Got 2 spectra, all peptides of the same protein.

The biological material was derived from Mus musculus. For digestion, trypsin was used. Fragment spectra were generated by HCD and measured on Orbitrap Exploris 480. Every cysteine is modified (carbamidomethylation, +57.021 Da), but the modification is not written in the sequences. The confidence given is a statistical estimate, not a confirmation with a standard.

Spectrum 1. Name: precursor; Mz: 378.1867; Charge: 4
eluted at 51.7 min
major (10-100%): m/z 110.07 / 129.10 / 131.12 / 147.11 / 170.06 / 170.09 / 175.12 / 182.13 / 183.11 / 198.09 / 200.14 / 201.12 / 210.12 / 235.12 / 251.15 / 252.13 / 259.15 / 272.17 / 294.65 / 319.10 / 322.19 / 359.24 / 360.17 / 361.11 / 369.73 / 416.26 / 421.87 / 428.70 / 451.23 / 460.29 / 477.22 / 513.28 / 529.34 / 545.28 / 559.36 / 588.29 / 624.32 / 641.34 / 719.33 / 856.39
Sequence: DLEAKPHMHEFR - 99%
Peak annotations: immonium H at 110.07; y1 at 175.12; int AK at 200.14; a2 at 201.12; int PH at 235.12; y4++ at 294.65; y2 at 322.19; y5++ at 360.17; y6++ at 428.70; y3 at 451.23; y7++ at 477.22; y4 at 588.29; y5 at 719.33; y6 at 856.39

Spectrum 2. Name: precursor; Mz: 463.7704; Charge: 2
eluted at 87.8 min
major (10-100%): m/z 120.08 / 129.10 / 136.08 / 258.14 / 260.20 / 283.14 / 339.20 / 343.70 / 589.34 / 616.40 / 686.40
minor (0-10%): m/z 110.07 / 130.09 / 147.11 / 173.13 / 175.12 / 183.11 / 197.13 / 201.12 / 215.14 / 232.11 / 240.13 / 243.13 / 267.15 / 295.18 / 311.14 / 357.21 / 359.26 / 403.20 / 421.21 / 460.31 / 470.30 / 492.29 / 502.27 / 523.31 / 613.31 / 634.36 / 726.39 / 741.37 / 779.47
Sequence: FYGVTVLK - 99%
Peak annotations: immonium F at 120.08; y1-H2O at 129.10; y1-NH3 at 130.09; immonium Y at 136.08; y1 at 147.11; int VT-CO at 173.13; int VT-H2O at 183.11; int VT at 201.12; int GVT-H2O at 240.13; int GVT at 258.14; y2 at 260.20; a2 at 283.14; b2 at 311.14; int GVTV at 357.21; y3 at 359.26; int YGVT at 421.21; y4 at 460.31; y6 at 616.40; y7 at 779.47

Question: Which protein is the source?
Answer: Prolyl 3-hydroxylase 1 (P3h1, Q3V1T4).

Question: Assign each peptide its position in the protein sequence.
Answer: DLEAKPHMHEFR (202-213), FYGVTVLK (516-523).

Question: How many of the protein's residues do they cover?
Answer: Coverage = 20/739 residues = 3%.